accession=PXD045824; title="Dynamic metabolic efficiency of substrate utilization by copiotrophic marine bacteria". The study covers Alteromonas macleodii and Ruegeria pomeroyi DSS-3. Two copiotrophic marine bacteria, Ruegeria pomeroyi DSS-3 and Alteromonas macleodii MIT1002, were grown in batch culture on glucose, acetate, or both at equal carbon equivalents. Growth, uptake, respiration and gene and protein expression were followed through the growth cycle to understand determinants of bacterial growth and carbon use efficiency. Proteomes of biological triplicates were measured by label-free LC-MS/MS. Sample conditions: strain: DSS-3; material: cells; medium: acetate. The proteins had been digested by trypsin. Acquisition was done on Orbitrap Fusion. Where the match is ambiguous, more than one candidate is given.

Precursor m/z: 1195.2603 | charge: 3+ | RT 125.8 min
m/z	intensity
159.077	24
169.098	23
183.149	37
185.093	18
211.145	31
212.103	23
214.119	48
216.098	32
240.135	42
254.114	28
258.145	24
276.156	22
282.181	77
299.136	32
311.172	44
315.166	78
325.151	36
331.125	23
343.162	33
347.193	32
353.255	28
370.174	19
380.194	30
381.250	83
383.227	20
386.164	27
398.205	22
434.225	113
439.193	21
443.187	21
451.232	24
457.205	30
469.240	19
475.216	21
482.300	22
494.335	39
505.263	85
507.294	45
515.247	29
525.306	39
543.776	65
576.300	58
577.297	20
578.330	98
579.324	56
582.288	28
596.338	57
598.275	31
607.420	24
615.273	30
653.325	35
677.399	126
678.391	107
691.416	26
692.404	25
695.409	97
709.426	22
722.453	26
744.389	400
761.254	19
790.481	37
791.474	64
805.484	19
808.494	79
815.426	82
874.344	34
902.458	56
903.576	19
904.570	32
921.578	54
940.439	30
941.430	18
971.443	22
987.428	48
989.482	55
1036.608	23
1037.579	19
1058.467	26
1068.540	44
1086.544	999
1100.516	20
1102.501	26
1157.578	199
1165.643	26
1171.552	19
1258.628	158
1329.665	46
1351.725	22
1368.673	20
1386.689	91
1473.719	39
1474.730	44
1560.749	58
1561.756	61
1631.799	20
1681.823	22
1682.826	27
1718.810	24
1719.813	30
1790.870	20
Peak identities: 276.156 is y2 +EK; 347.193 is y3 +A; 434.225 is y4 +S; 505.263 is y5 +A; 576.300 is y6 +A; 744.389 is y8 +PA; 815.426 is y9 +A; 902.458 is y10 +S; 989.482 is y11 +S; 1086.544 is y12 +P; 543.776 is y12(2+); 1157.578 is y13 +A; 1258.628 is y14 +T; 1329.665 is y15 +A; 1386.689 is y16 +G; 1473.719 is y17 +S; 1560.749 is y18 +S; 1631.799 is y19 +A; 1718.810 is y20 +S; 214.119 is b2 +VN; 315.166 is b3 +T; 525.306 is b5 +PI; 596.338 is b6 +A; 695.409 is b7 +V; 808.494 is b8 +L; 921.578 is b9 +L; 1036.608 is b10 +D; 1165.643 is b11 +E; 1681.823 is b17; 258.145 is y2-H2O; 1068.540 is y12-H2O; 1368.673 is y16-H2O; 507.294 is b5-H2O; 578.330 is b6-H2O; 677.399 is b7-H2O; 790.481 is b8-H2O; 791.474 is b8-NH3; 903.576 is b9-H2O; 159.077 is int(SA); 169.098 is int(AP); 183.149 is int(PI-CO); 185.093 is int(PS); 211.145 is int(PI); 216.098 is int(NT); 240.135 is int(APA); 282.181 is int(PIA); 311.172 is int(APAA); 331.125 is int(SAGD); 343.162 is int(APSS); 381.250 is int(PIAV); 383.227 is int(TPIA); 398.205 is int(PAAAS); 469.240 is int(PAAASA); 494.335 is int(PIAVL); 607.420 is int(PIAVLL); 1474.730 is y17 13C; 1561.756 is y18 13C; 1682.826 is b17 13C; 1719.813 is y20 13C
Best hit: VNTPIAVLLDEGESAGDIASASSGATAPSSAPAAASAEK [99%]
Mods: none
Mass error: +1.5 ppm
Intensity explained: 79%
Bond coverage: 28 of 38
Protein: Acetyltransferase component of pyruvate dehydrogenase complex (pdhC, Q5LR87)
Location: 70-108
Species: Ruegeria pomeroyi
Measured neutral mass: 3582.759 Da